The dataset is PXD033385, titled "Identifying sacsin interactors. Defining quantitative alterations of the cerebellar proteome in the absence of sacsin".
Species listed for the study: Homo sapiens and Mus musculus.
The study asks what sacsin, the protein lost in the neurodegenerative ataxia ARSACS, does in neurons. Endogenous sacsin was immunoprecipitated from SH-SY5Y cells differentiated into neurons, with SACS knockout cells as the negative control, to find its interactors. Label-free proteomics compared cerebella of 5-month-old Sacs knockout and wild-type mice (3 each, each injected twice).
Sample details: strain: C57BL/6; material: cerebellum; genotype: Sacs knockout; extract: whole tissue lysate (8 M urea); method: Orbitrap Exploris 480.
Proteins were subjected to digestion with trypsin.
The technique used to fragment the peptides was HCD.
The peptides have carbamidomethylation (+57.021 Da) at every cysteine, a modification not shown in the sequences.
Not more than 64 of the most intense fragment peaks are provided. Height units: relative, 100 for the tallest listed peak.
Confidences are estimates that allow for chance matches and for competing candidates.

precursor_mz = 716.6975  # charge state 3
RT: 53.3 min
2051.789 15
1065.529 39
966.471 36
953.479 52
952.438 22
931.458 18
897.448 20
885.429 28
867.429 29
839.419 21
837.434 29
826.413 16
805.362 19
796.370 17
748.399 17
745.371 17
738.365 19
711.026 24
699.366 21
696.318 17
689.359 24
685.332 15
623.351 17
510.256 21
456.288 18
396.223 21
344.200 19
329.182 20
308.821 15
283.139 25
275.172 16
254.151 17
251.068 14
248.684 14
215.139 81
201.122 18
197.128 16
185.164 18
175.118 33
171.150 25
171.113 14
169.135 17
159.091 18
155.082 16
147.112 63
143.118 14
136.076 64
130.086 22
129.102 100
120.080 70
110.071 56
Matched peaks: y1 at 147.112, y4 at 510.256, y5 at 623.351, y6 at 738.365, y7 at 837.434, y8 at 966.471, y9 at 1065.529, y12^2 at 689.359, y15^2 at 839.419, y17^2 at 953.479, b8 at 885.429, y1-18 at 129.102, y1-17 at 130.086, y2-17 at 201.122, y3-18 at 329.182, b8-18 at 867.429, a2 at 215.139, precursor-17^3 at 711.026, immonium Y at 136.076
Peptide candidates: {"EILDSRGNPTVEVDLYT[Formyl]AK": "90%"}
Precursor error: -1.8 ppm
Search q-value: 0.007
Measured neutral mass: 2147.071 Da
Residues the ladder does not order: E1-I2, L3-D4, S5-G7, P9-T10, Y16-A18